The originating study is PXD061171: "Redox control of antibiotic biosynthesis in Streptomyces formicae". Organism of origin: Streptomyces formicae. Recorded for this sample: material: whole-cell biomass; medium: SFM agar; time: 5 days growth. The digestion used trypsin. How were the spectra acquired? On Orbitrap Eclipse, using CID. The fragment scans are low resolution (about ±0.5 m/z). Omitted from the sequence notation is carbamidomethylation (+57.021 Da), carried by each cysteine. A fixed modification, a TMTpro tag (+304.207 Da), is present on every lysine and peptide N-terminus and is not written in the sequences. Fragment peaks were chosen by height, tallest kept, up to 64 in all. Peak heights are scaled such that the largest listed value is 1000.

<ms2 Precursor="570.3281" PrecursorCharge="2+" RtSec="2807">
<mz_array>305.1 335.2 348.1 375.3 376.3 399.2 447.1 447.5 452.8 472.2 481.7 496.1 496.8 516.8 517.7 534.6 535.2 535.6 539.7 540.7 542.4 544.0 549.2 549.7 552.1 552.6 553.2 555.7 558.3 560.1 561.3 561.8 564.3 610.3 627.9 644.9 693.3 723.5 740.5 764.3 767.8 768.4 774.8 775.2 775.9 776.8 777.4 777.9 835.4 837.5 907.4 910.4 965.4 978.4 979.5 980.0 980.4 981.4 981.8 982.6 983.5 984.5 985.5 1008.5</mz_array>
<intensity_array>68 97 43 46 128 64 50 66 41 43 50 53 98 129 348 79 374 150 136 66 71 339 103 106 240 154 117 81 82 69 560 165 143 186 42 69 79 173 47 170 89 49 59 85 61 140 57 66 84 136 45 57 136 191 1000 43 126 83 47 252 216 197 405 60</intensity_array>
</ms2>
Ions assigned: y5 at 693.3 | y6 +A at 764.3 | b1 +A at 376.3 | b3 +AY at 610.3 | b4 +L at 723.5 | b5 +N at 837.5 | b6 +Q at 965.4 | y3-H2O at 399.2 | a1 at 348.1 | precursor-H2O++ at 561.3
Peptide matches:
* AAYLNQR, 0.99
Modifications: only the fixed ones | Elemental formula: C44[13C]7H83N13[15N]2O14 | Mass error: -0.3 ppm | Backbone bonds with an ion: 6 of 6 | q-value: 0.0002 | From protein: Uncharacterized protein (KY5_0715, A0A291Q2H9) | Protein positions: 392-398 | Protein's organism: Streptomyces formicae | Measured neutral mass: 1138.642 Da